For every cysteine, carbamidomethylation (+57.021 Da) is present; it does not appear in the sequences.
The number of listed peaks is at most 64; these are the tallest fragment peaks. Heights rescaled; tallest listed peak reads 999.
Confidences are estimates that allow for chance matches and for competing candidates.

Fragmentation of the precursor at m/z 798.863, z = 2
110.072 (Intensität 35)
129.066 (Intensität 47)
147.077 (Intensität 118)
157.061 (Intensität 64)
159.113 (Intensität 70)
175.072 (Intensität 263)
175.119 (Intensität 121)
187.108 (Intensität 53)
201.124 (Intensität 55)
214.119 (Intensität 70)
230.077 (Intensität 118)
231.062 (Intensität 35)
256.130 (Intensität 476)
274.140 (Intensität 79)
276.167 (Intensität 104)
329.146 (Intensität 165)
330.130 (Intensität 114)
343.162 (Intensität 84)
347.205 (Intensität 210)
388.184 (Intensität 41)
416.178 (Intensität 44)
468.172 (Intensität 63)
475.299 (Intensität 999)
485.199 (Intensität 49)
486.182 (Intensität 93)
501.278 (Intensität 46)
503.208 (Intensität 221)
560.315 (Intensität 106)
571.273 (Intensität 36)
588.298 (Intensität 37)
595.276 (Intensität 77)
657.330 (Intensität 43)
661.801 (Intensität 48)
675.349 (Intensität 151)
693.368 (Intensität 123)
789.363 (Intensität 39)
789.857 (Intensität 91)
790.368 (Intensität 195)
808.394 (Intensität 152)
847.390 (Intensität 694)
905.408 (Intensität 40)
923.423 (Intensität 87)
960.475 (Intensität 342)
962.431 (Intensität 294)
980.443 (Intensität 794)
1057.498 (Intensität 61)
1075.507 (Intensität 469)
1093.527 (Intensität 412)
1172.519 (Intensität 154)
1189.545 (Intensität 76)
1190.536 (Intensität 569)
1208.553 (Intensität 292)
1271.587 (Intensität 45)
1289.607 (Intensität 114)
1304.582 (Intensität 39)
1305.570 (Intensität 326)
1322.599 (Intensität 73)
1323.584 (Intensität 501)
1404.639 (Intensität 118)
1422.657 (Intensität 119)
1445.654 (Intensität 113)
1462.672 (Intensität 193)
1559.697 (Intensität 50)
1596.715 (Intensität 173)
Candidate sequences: no peptide assigned
Observed mass: 1595.711 Da

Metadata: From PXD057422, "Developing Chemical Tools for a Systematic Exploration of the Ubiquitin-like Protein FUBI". Organism: Homo sapiens. The sample: strain: HEK293T; material: cell lysate pulldown; extract: neutravidin affinity pulldown. The proteins had been digested by trypsin. Data were collected on Orbitrap Exploris 480. Multiply charged fragments may be listed at their singly charged m/z, since the data were charge-deconvoluted.